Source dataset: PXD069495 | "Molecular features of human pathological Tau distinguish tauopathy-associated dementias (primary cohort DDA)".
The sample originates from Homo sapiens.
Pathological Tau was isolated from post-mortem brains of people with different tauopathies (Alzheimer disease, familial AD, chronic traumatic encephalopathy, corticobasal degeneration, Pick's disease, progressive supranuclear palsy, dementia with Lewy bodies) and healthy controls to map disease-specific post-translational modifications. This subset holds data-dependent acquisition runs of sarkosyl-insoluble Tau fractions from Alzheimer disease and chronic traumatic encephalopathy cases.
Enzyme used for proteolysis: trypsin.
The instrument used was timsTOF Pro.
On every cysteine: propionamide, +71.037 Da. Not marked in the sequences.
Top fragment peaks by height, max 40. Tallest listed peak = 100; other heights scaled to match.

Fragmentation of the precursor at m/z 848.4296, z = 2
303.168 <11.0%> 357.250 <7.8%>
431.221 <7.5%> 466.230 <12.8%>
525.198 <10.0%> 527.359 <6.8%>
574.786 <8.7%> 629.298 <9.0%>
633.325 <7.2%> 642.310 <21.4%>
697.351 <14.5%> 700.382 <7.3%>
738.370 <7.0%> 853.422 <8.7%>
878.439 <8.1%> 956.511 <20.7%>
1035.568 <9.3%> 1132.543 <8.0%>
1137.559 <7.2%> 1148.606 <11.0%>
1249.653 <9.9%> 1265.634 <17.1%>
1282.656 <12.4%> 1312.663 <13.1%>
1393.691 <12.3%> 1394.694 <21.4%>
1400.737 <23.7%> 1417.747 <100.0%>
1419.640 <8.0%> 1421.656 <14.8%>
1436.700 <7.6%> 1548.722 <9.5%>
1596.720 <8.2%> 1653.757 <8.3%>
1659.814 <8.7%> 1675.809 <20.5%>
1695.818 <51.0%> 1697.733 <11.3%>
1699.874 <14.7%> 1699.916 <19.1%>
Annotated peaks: 357.250 (y3), 527.359 (y5), 1148.606 (y10), 1249.653 (y11), 1417.747 (y13), 1400.737 (y13-17), 700.382 (y13-18^2), 1419.640 (b13-17)
Rank 1: YDPATNSWAYVAPLK
Reliability: 90%
Runners-up: none close
Modifications: none | Calculated monoisotopic mass: 1694.8304 Da | Share of listed intensity explained: 29% | Cleavages seen: 5 of 14 | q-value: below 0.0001 | Order not fixed by the main ion series: Y1-D2, P3-A4, N6-Y10, V11-A12, P13-K15